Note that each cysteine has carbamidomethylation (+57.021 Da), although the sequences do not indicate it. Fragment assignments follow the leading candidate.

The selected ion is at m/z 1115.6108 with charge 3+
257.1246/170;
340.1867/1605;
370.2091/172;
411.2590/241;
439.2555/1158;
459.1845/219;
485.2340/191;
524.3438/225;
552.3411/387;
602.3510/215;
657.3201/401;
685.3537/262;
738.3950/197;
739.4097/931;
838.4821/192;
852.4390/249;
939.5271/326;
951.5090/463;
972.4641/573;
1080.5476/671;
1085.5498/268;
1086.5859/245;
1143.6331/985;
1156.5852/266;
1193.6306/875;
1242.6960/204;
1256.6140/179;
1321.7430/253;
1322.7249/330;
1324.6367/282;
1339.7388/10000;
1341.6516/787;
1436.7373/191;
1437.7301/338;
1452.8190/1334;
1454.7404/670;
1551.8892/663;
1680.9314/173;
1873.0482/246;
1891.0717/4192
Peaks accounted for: 602.3510 is y5, 739.4097 is y6 +H, 370.2091 is y6^2+, 838.4821 is y7 +V, 939.5271 is y8 +T, 1086.5859 is y9 +F, 1242.6960 is y11 +VG, 1339.7388 is y12 +P, 1452.8190 is y13 +I, 1551.8892 is y14 +V, 1680.9314 is y15 +E, 1891.0717 is y17 +PL, 657.3201 is b7, 972.4641 is b10 +SLD, 1085.5498 is b11 +I, 1156.5852 is b12 +A, 1454.7404 is b15 +NAL, 1873.0482 is y17-18, 1324.6367 is b14-17, 1436.7373 is b15-18, 1437.7301 is b15-17, 257.1246 is int(ANA), 340.1867 is int(PLE), 439.2555 is int(PLEV), 552.3411 is int(PLEVI)
Candidate: VVSGENASLDIANALPLEVIPVGFTVHNVELK - 99%
PTMs: none; Share of listed intensity explained: 80%; Backbone bonds with an ion: 15 of 31; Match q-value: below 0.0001; Neutral mass: 3343.811 Da; Residues whose order the peaks leave open: V1-A7, S8-D10, N13-L15, P16-L17, V22-G23, N28-K32

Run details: Sample conditions: organism: Treponema phagedenis; material: cell pellet. Protein cleavage by trypsin. The instrument used was Q Exactive.